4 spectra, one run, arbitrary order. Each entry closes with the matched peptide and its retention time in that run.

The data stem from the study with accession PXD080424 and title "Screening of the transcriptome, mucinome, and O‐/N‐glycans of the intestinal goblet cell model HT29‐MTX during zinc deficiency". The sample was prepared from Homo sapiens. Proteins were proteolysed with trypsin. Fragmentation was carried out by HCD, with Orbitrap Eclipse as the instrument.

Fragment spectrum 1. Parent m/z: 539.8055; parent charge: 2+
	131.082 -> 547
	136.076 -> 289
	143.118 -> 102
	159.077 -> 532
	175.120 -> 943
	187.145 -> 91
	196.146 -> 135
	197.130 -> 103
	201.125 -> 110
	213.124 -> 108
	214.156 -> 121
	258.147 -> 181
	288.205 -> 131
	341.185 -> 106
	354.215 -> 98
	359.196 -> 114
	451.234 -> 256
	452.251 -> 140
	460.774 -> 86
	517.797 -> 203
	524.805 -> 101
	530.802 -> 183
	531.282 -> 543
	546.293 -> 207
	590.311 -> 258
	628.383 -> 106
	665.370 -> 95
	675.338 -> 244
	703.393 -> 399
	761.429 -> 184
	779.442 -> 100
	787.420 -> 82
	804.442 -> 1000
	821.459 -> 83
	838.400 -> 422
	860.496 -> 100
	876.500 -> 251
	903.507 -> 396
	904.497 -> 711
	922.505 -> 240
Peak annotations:
y1 +R 175.12
y3 +FE 451.23
y7^2 460.77
b2 +SA 159.08
b6 628.38
b8 +FE 904.50
y7-NH3 903.51
a2 131.08
a8 876.50
precursor-H2O^2 530.80
Candidate sequences:
#1 SASRIIFER | 0.85
#2 SASIRIFER | 0.05
The order of two neighbouring residues is in doubt.
Eluted at 39.3 min

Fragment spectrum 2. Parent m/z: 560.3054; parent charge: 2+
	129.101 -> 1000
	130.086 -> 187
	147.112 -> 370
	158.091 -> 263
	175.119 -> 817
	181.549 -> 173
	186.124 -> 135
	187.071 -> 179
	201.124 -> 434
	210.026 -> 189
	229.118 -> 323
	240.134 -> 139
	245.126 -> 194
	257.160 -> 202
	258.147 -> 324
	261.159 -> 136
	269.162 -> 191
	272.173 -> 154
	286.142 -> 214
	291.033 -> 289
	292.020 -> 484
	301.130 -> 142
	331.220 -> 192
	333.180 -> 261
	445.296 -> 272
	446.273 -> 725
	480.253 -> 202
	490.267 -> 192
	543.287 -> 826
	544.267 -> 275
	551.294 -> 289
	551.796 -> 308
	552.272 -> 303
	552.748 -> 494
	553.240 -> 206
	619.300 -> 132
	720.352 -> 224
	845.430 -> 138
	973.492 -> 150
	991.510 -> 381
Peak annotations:
y1 +K 147.11
y5 490.27
y6 +E 619.30
y7 +T 720.35
y10 +GTL 991.51
b2 +KG 186.12
b9 845.43
b10 +Q 973.49
y1-H2O 129.10
y1-NH3 130.09
y2-H2O 257.16
y2-NH3 258.15
b3-H2O 269.16
precursor-H2O^2 551.29
precursor-NH3^2 551.80
Candidate sequences:
#1 KGTLTEGGTQK | 0.99
Eluted at 16.2 min

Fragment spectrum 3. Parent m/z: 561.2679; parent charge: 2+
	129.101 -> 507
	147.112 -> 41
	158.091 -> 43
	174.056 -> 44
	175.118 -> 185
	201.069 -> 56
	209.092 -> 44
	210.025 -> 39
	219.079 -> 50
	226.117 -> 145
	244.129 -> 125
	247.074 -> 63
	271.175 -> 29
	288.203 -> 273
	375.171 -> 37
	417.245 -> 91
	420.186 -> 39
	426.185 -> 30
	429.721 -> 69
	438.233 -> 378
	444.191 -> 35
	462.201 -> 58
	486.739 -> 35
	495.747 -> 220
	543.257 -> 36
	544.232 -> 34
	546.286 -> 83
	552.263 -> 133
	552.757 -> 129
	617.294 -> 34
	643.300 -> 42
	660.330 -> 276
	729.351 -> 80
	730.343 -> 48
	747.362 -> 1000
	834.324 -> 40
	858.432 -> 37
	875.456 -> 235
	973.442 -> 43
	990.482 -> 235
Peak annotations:
y1 +R 175.12
y2 +L 288.20
y3 +E 417.25
y4 +E 546.29
y5 +N 660.33
y6 +S 747.36
y7 +K 875.46
y7^2 438.23
y8 +D 990.48
y8^2 495.75
b2 +MD 247.07
b3 +K 375.17
b4 +S 462.20
b7 +NEE 834.32
y1-NH3 158.09
y2-NH3 271.18
y5-NH3 643.30
y6-H2O 729.35
y7-NH3 858.43
y7-NH3^2 429.72
y8-H2O^2 486.74
b4-H2O 444.19
a2 219.08
precursor-H2O^2 552.26
precursor-NH3^2 552.76
internal DK 244.13
Candidate sequences:
#1 MDKSNEELR | 0.99
Eluted at 20.5 min

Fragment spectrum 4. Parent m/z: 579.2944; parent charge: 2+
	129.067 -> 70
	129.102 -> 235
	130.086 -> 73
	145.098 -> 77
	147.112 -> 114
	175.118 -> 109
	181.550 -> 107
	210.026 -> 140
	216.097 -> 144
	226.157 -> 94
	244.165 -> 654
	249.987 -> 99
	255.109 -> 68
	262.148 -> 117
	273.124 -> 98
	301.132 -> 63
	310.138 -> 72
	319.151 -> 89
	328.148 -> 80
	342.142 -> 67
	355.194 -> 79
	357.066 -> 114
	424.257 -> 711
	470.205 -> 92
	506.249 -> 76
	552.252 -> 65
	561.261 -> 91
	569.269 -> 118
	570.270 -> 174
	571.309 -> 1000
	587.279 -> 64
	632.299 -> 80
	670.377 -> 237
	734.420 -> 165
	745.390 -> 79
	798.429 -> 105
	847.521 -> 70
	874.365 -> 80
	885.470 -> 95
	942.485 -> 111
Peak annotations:
y1 +K 147.11
y2 +P 244.17
y5 +PTE 571.31
y6 +V 670.38
y7 +Q 798.43
y8 +S 885.47
y9 +G 942.49
b2 +AG 129.07
b3 +S 216.10
b4 +G 273.12
b7 +SQV 587.28
y1-H2O 129.10
y1-NH3 130.09
y2-H2O 226.16
y3-H2O 355.19
b4-H2O 255.11
b5-H2O 342.14
b6-H2O 470.21
b7-H2O 569.27
internal PTE-H2O 310.14
internal PTE 328.15
Candidate sequences:
#1 AGSGSQVPTEPK | 0.99
Eluted at 25.3 min